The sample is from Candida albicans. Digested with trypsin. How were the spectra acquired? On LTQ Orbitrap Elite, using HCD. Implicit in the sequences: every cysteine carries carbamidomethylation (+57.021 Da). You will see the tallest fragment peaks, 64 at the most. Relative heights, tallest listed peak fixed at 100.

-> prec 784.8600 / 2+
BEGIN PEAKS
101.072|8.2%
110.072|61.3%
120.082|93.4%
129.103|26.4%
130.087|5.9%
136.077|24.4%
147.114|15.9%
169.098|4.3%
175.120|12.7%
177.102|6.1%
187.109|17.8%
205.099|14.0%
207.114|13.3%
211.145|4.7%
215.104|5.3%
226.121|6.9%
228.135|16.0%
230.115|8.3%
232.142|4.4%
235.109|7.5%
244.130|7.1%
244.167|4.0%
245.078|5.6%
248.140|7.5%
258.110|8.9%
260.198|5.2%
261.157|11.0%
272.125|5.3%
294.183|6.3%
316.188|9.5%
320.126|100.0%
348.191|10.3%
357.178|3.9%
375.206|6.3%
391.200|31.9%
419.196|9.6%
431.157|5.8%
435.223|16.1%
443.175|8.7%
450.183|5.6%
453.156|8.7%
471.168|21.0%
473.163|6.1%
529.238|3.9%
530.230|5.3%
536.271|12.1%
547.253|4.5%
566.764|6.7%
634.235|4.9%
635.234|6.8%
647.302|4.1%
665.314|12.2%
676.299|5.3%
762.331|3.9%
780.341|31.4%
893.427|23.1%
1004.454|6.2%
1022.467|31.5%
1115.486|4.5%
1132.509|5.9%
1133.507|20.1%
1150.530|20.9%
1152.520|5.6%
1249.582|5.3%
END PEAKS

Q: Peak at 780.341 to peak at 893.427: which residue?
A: The interval measures 113.086 and matches leucine or isoleucine (L/I), residue mass 113.084.

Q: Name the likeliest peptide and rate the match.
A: {"FGDVQEIDETSSNK": "99%"}

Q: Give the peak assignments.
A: 101.072 is imm. Q, 120.082 is imm. F, 129.103 is y1-H2O+, 130.087 is y1-NH3+, 147.114 is y1+, 177.102 is a2+, 187.109 is internal DV-CO, 205.099 is b2+, 215.104 is internal DV, 228.135 is internal VQ, 230.115 is internal QE-CO, 244.130 is y2-NH3+, 245.078 is internal DE, 258.110 is internal QE, 261.157 is y2+, 272.125 is internal GDV, 320.126 is b3+, 348.191 is y3+, 357.178 is internal VQE, 391.200 is a4+, 419.196 is b4+, 435.223 is y4+, 529.238 is b5-H2O+, 530.230 is b5-NH3+, 536.271 is y5+, 547.253 is b5+, 566.764 is y10-H2O++, 647.302 is y6-H2O+, 665.314 is y6+, 676.299 is b6+, 762.331 is y7-H2O+, 780.341 is y7+, 893.427 is y8+, 1004.454 is y9-H2O+, 1022.467 is y9+, 1132.509 is y10-H2O+, 1133.507 is y10-NH3+, 1150.530 is y10+

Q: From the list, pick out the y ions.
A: y1, y2, y3, y4, y5, y6, y7, y8, y9 and y10.

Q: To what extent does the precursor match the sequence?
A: The deviation from the calculated m/z of 784.8574 is +3.3 ppm.

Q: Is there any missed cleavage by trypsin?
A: It has none.